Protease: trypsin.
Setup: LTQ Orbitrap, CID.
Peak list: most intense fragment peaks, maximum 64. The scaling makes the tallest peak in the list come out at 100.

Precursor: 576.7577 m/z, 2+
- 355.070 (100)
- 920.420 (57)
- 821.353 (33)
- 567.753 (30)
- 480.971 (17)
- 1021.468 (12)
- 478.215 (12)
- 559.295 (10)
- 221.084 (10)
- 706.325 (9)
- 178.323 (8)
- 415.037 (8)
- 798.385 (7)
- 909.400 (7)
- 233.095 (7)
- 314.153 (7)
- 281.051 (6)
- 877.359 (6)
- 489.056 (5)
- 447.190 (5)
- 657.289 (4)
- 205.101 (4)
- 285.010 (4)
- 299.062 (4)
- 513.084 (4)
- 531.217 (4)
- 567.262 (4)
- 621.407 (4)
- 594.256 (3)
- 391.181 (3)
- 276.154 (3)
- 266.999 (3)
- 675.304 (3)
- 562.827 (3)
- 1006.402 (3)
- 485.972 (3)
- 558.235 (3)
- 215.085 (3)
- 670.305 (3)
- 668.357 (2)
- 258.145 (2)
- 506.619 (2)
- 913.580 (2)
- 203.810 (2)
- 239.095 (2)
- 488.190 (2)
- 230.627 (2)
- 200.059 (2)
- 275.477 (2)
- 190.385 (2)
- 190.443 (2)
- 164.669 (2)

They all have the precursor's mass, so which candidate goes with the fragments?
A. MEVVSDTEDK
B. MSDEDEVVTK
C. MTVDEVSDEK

C, peptide MTVDEVSDEK. Tally of matched b and y ions: 3 for A, 2 for B and 12 for C.

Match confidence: very high, 99%
Matched peaks:
- a2, 205.101
- b2-H2O, 215.085
- b2, 233.095
- y2-H2O, 258.145
- y2, 276.154
- b3-H2O, 314.153
- y3, 391.181
- b4, 447.190
- y4, 478.215
- parent-H2O++, 567.753
- b6-H2O, 657.289
- b6, 675.304
- y6, 706.325
- y7, 821.353
- b8, 877.359
- y8, 920.420
- b9, 1006.402
- y9, 1021.468